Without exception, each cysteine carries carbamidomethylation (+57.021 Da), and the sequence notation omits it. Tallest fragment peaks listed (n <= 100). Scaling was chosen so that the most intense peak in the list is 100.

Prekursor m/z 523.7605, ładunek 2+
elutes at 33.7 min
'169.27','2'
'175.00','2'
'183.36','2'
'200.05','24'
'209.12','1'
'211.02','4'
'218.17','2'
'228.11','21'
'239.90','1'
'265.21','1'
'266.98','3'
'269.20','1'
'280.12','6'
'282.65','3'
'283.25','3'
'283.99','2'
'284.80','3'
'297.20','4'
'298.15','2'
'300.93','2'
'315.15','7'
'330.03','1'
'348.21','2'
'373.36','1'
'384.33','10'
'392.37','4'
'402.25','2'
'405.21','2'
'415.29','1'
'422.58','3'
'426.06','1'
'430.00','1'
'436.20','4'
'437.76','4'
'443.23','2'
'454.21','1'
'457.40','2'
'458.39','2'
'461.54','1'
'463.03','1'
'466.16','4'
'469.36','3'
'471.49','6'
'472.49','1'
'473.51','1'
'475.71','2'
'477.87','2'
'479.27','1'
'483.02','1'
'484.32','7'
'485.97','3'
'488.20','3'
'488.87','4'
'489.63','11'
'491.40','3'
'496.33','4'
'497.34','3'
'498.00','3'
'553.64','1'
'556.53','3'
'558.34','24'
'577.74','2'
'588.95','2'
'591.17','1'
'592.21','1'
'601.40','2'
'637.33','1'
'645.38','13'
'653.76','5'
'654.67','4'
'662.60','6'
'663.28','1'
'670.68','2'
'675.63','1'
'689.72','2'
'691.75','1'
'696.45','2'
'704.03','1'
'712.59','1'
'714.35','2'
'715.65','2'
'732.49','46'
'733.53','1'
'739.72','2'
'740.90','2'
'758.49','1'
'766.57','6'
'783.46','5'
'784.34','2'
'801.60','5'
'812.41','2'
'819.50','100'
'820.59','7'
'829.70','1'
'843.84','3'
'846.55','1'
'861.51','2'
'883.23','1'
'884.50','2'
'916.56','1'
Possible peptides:
1. NLSSSPGGEAK (confidence 99%)
Mods: none; Molecular formula: C42H71N13O18; Calculated mass: 1045.5040 Da; Precursor error: +2.3 ppm; Intensity explained: 56%; Bond coverage: 4 of 10; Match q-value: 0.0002; Taxon: Bos taurus; Neutral mass: 1045.506 Da
Matched peaks:
ion	m/z
a2 or y2-H2O	200.05
b2-NH3	211.02
b2	228.11
b3-H2O	297.20
b3	315.15
b4-H2O	384.33
b4	402.25
y5-H2O	443.23
y6	558.34
y7	645.38
y8	732.49
y8 M+1	733.53
b9-NH3	812.41
y9	819.50
y9 M+1	820.59

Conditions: The origin of the sample is Bos taurus. Conditions of this sample: material: brain cortex; health: healthy; treatment: aged (16-24 years). Protein digestion was performed with trypsin. Instrument: LTQ Orbitrap (fragmentation by CID). The fragment scans are low resolution (about ±0.5 m/z).